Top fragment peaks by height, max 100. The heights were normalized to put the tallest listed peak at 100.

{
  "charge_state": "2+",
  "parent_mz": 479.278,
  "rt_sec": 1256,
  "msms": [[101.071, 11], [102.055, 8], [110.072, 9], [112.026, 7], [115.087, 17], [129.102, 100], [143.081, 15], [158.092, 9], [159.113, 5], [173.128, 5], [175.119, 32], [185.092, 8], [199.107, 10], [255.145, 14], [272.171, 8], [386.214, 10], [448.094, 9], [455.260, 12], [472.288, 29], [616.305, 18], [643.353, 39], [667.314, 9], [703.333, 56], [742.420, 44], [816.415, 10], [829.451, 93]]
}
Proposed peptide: KSVGNPSIR
P(correct): 99%
Theoretical neutral mass: 956.5403 Da
Share of listed intensity explained: 47%
Bonds covered: 5 of 8
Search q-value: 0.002
Taxon: Synechococcus sp.
Precursor neutral mass: 956.541 Da
Residues whose order the peaks leave open: G4-N5, P6-I8
Assignments: {"y1-NH3": 158.092, "y1": 175.119, "internal PS": 185.092, "b2-NH3": 199.107, "y4-NH3": 455.260, "y4": 472.288, "y6": 643.353, "y7": 742.420, "y8": 829.451}

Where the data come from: Sampled organism(s): Synechococcus elongatus PCC 7942 = FACHB-805. Conditions of this sample: strain: PCC 7942; material: isolated thylakoid membranes; genotype: wild type; medium: BG11; treatment: growth light (40 µmol photons m-2 s-1); time: 14 days. Enzyme: trypsin. The instrument used was Q Exactive.